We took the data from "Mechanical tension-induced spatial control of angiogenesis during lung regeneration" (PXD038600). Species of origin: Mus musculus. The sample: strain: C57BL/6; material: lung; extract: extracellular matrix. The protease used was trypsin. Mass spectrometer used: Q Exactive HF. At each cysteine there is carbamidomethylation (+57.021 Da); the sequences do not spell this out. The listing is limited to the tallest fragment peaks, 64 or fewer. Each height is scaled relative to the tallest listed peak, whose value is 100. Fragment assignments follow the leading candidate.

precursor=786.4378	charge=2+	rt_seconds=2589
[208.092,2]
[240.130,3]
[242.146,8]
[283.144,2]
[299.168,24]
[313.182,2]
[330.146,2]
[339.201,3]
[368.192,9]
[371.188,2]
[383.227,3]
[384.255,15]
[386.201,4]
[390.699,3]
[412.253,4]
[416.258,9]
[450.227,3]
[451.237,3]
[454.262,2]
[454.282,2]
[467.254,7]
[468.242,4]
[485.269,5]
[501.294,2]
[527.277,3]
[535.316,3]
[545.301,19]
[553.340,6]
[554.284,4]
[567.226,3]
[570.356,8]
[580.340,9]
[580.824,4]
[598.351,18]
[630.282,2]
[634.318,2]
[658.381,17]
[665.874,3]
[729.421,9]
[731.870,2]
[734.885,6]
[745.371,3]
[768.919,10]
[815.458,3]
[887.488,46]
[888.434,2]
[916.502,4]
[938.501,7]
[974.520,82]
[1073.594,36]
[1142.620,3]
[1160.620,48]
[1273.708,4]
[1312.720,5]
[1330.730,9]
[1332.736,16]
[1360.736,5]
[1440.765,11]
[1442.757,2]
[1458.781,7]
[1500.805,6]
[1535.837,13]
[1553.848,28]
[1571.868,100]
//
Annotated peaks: 416.26 -> y3 +QIR, 545.30 -> y4 +E, 658.38 -> y5 +L, 729.42 -> y6 +A, 887.49 -> y8 +TG, 974.52 -> y9 +S, 1073.59 -> y10 +V, 1160.62 -> y11 +S, 580.82 -> y11++, 1273.71 -> y12 +L, 1330.73 -> y13 +G, 665.87 -> y13++, 1458.78 -> y14 +Q, 242.15 -> b2 +LQ, 299.17 -> b3 +G, 412.25 -> b4 +L, 598.35 -> b6 +SV, 1142.62 -> y11-H2O, 1312.72 -> y13-H2O, 1440.77 -> y14-H2O, 580.34 -> b6-H2O, 384.26 -> a4, 570.36 -> a6, 1571.87 -> precursor, 371.19 -> internal LEQ, 386.20 -> internal QGLS
Call: LQGLSVSTGALEQIR
Confidence in the match: secure, 99%
Elemental formula: C67H118N20O23
Calculated monoisotopic mass: 1570.8679 Da
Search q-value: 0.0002
Species: Mus musculus
Neutral mass: 1570.861 Da